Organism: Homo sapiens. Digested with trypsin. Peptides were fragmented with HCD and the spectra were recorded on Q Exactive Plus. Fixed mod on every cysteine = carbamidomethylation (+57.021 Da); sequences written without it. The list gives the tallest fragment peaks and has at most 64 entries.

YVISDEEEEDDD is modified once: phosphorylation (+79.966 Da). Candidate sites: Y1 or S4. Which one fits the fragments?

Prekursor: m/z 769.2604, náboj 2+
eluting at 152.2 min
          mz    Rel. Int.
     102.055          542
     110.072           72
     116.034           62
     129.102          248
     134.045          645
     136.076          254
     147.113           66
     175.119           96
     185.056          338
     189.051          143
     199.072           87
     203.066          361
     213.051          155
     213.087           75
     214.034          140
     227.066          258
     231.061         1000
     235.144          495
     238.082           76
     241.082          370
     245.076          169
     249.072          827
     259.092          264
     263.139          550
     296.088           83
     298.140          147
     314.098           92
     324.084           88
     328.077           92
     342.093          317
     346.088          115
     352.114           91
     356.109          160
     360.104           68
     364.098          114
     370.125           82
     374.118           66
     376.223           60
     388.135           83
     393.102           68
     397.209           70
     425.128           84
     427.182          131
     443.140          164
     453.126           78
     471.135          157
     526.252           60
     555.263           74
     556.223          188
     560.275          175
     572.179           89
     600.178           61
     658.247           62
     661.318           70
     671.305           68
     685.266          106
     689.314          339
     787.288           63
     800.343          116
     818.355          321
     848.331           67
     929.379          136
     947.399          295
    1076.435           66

The ions b2 at 263.139 and b3 at 376.223 fit S4 and not Y1. The site is S4: YVIS[Phospho]DEEEEDDD.

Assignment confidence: 99%
Peaks accounted for: 134.045 is y1, 249.072 is y2, 364.098 is y3, 263.139 is b2, 376.223 is b3, 658.247 is b5, 787.288 is b6, 116.034 is y1-H2O, 231.061 is y2-H2O, 346.088 is y3-H2O, 560.275 is b5-H3PO4, 689.314 is b6-H3PO4, 818.355 is b7-H3PO4, 947.399 is b8-H3PO4, 1076.435 is b9-H3PO4, 235.144 is a2, 227.066 is internal-DE-H2O, 241.082 is internal-EE-H2O, 245.076 is internal-DE, 259.092 is internal-EE, 342.093 is internal-EDD-H2O, 356.109 is internal-DEE-H2O, 360.104 is internal-EDD, 370.125 is internal-EEE-H2O, 374.118 is internal-DEE, 388.135 is internal-EEE, 102.055 is immonium E, 136.076 is immonium Y